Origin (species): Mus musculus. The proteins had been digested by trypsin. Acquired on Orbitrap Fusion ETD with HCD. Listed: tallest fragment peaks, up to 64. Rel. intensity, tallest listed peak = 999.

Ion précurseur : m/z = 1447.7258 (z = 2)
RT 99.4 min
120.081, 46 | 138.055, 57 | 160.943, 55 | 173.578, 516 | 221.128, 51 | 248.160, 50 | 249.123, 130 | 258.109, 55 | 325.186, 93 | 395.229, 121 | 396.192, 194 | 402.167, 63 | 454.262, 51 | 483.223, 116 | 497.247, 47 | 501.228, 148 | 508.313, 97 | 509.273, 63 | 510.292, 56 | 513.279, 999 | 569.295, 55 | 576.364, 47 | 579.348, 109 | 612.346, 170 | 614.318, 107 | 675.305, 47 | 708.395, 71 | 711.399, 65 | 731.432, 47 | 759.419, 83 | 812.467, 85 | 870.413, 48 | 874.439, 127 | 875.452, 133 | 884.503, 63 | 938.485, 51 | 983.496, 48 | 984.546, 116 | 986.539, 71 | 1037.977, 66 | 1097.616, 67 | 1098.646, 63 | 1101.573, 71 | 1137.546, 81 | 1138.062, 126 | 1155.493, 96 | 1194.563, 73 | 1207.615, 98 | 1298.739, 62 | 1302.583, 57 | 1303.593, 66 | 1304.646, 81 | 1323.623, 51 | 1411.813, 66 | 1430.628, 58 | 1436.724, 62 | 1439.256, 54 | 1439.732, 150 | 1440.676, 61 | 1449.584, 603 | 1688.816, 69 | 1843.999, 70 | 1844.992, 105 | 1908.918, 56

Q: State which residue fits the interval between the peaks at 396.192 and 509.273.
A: Spacing 113.081 -> leucine or isoleucine (L/I), residue mass 113.084.

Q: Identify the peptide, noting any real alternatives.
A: TFFILHDINSDGVLDEQELEALFTK
Confidence in the match: 0.99
Alternatives: none

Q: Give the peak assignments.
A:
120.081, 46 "imm. F" | 138.055, 57 "unassigned" | 160.943, 55 "unassigned" | 173.578, 516 "unassigned" | 221.128, 51 "a2" | 248.160, 50 "y2" | 249.123, 130 "b2" | 258.109, 55 "unassigned" | 325.186, 93 "unassigned" | 395.229, 121 "y3" | 396.192, 194 "b3" | 402.167, 63 "unassigned" | 454.262, 51 "unassigned" | 483.223, 116 "unassigned" | 497.247, 47 "unassigned" | 501.228, 148 "unassigned" | 508.313, 97 "y4" | 509.273, 63 "b4" | 510.292, 56 "unassigned" | 513.279, 999 "unassigned" | 569.295, 55 "unassigned" | 576.364, 47 "unassigned" | 579.348, 109 "y5" | 612.346, 170 "unassigned" | 614.318, 107 "unassigned" | 675.305, 47 "unassigned" | 708.395, 71 "y6" | 711.399, 65 "unassigned" | 731.432, 47 "unassigned" | 759.419, 83 "b6" | 812.467, 85 "unassigned" | 870.413, 48 "unassigned" | 874.439, 127 "b7" | 875.452, 133 "unassigned" | 884.503, 63 "unassigned" | 938.485, 51 "unassigned" | 983.496, 48 "unassigned" | 984.546, 116 "unassigned" | 986.539, 71 "unassigned" | 1037.977, 66 "unassigned" | 1097.616, 67 "unassigned" | 1098.646, 63 "unassigned" | 1101.573, 71 "b9" | 1137.546, 81 "unassigned" | 1138.062, 126 "unassigned" | 1155.493, 96 "unassigned" | 1194.563, 73 "unassigned" | 1207.615, 98 "y10" | 1298.739, 62 "unassigned" | 1302.583, 57 "unassigned" | 1303.593, 66 "unassigned" | 1304.646, 81 "y11-H2O" | 1323.623, 51 "unassigned" | 1411.813, 66 "unassigned" | 1430.628, 58 "unassigned" | 1436.724, 62 "unassigned" | 1439.256, 54 "unassigned" | 1439.732, 150 "unassigned" | 1440.676, 61 "unassigned" | 1449.584, 603 "unassigned" | 1688.816, 69 "unassigned" | 1843.999, 70 "unassigned" | 1844.992, 105 "unassigned" | 1908.918, 56 "unassigned"
Probably co-isolated: VGSAADIPINISETDLSLLTATVVPPSGR/2 at m/z 1447.28, with 501.228 = b6 | 513.279 = y5 | 612.346 = y6 | 614.318 = b7 | 812.467 = y8 | 984.546 = y10